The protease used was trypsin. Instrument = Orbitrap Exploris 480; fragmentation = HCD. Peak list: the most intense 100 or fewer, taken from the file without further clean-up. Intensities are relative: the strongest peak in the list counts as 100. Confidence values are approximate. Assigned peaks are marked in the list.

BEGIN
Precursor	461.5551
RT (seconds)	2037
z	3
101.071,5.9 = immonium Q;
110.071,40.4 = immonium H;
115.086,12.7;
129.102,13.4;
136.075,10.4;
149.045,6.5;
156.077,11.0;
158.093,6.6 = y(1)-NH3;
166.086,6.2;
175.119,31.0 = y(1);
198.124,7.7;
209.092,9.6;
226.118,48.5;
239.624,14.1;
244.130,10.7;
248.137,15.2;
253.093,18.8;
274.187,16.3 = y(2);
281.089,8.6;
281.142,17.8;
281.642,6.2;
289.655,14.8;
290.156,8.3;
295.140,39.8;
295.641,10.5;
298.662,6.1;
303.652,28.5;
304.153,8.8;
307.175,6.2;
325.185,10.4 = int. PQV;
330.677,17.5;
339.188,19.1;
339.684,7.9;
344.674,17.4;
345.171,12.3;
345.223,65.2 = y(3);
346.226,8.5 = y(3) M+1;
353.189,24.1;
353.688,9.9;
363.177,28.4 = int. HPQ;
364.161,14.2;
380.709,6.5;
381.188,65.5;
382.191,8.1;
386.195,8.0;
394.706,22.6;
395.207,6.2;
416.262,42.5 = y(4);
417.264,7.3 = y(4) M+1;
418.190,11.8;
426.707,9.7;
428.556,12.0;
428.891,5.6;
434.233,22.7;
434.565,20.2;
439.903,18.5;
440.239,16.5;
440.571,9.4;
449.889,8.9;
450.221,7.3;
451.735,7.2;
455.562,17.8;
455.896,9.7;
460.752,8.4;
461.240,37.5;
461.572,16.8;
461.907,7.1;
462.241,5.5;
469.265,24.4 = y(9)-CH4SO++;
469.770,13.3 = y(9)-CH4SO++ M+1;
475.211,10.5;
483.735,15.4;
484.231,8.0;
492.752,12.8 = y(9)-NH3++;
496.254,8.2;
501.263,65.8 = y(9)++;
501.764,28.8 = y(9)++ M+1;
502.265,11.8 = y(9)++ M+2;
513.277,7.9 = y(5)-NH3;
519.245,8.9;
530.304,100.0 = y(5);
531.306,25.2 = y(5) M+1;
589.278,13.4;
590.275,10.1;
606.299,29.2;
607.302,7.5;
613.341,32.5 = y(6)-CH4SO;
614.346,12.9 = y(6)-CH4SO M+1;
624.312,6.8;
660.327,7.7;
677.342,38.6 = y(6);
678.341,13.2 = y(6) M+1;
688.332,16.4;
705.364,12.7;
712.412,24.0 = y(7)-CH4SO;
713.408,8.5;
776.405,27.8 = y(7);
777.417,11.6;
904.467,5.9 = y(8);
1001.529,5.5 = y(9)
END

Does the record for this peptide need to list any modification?
Yes, it carries oxidation on M7.

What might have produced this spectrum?
EDHPQVM(+15.99)NAAVR (confidence 99%)

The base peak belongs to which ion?
You are looking at y(5) at m/z 530.304, which corresponds to the last 5 residues (NAAVR), charge 1+.

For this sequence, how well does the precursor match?
That is an error of +1.9 ppm, since the calculated m/z is 461.5542.